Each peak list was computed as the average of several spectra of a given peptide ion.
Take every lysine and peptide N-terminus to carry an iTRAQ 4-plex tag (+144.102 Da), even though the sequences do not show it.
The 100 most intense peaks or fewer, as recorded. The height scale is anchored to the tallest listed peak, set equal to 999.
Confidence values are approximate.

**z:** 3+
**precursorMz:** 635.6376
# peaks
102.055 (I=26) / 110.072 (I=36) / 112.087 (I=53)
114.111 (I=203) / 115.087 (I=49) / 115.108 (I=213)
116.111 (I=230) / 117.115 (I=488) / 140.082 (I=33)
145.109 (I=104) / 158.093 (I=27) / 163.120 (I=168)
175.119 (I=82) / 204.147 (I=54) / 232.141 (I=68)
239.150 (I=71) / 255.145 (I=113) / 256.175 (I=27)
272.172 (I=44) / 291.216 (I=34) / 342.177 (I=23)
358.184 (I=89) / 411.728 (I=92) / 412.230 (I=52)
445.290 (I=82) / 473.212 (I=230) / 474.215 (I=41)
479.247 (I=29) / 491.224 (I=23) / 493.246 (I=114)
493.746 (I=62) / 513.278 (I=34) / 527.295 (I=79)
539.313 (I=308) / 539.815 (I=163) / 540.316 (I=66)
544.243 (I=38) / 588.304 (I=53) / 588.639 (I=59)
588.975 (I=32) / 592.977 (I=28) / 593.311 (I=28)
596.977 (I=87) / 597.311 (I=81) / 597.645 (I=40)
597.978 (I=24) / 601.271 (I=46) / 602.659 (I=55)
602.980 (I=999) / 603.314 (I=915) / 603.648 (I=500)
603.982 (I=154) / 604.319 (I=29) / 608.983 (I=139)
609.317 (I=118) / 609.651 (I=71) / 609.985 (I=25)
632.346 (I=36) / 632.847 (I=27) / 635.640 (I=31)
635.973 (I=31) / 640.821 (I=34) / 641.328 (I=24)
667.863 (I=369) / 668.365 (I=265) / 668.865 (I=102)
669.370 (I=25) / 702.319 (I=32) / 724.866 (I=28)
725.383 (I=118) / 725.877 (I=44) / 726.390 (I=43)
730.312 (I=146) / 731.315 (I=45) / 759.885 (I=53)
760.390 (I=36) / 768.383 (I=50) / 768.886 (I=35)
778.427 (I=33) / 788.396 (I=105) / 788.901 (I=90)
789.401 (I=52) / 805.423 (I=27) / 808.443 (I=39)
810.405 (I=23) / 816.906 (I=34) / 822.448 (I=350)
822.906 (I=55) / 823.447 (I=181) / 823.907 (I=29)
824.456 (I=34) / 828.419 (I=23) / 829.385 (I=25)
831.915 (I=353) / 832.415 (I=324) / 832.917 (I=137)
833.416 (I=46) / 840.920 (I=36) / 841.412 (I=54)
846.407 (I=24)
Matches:
  SGS(+79.97)DAGEVRPPTPASPR: 0.99
Formula: C73[13C]3H126N24[15N]O30P | Organism: Mus musculus
Annotation: 102.055 (Imm-E); 112.087 (Imm-R-NH3); 114.111 (reporter); 115.108 (reporter); 116.111 (reporter); 117.115 (reporter); 145.109 (intact tag); 158.093 (y1-NH3); 175.119 (y1); 204.147 (a1); 232.141 (b1); 255.145 (y2-NH3); 256.175 (int. VR); 272.172 (y2); 342.177 (y3-NH3); 358.184 (b3-H3PO4); 411.728 (y8 2+); 412.230 (y4-H2O); 473.212 (b4-H3PO4); 474.215 (b4-H3PO4 13C); 493.246 (b9-H3PO4 2+); 493.746 (b9-H3PO4 2+ 13C); 527.295 (y5); 539.313 (y10 2+); 539.815 (y10 2+ 13C); 540.316 (y10 2+ 13C2); 544.243 (b5-H3PO4); 601.271 (b6-H3PO4); 602.980 (p-H3PO4 3+); 603.314 (p-H3PO4 3+ 13C); 603.648 (p-H3PO4 3+ 13C2); 603.982 (p-H3PO4 3+ 13C3); 632.346 (y12 2+); 632.847 (y12 2+ 13C); 635.640 (p 3+); 635.973 (p 3+ 13C); 640.821 (b12-H3PO4 2+); 641.328 (b12-H3PO4 2+ 13C); 667.863 (y13 2+); 668.365 (y13 2+ 13C); 668.865 (y13 2+ 13C2); 669.370 (y13 2+ 13C3); 724.866 (b14-H3PO4 2+); 730.312 (b7-H3PO4); 731.315 (b7-H3PO4 13C); 759.885 (y15-H3PO4 2+); 760.390 (y15-H3PO4 2+ 13C); 768.383 (b15-H3PO4 2+); 768.886 (b15-H3PO4 2+ 13C); 788.396 (y16-H3PO4 2+); 788.901 (y16-H3PO4 2+ 13C); 789.401 (y16-H3PO4 2+ 13C2); 805.423 (y8-NH3); 816.906 (b16-H3PO4 2+); 822.448 (y8); 823.447 (y8 13C); 824.456 (y8 13C2); 829.385 (b8-H3PO4)

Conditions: Organism: Mus musculus. Fragmentation was done with HCD.